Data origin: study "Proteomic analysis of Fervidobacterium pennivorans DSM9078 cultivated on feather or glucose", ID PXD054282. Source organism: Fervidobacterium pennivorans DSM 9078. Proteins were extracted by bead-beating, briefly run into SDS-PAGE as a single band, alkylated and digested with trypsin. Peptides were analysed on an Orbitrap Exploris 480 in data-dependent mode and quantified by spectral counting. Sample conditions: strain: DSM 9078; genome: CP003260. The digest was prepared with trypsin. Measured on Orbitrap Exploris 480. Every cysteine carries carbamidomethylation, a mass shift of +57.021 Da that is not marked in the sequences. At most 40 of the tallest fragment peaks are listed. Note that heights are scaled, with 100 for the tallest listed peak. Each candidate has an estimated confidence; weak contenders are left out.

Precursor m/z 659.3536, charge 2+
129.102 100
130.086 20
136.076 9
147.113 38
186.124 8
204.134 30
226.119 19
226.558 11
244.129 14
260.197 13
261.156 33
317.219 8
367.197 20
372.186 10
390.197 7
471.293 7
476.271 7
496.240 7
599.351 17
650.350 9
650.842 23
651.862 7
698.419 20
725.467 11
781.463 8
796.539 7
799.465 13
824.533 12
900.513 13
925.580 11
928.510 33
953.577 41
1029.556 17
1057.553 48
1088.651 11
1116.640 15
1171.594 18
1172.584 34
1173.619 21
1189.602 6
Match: RLISEVTEENK
Reliability: high, 99%
PTMs: none
Elemental formula: C55H96N16O21
Precursor error: -0.7 ppm
From protein: ATPase family protein associated with various cellular activities (AAA) (Ferpe_1504, H9UDI0)
Organism: Fervidobacterium pennivorans
Observed mass: 1316.693 Da
Stretches of unproven order: R1-E5
Labelled peaks: 147.113 (y1 +K); 261.156 (y2 +N); 390.197 (y3 +E); 599.351 (b5); 698.419 (b6 +V); 799.465 (b7 +T); 928.510 (b8 +E); 1057.553 (b9 +E); 1171.594 (b10 +N); 129.102 (y1-H2O); 130.086 (y1-NH3); 244.129 (y2-NH3); 372.186 (y3-H2O); 781.463 (b7-H2O); 900.513 (a8); 1029.556 (a9); 650.350 (prec-H2O 2+); 650.842 (prec-NH3 2+)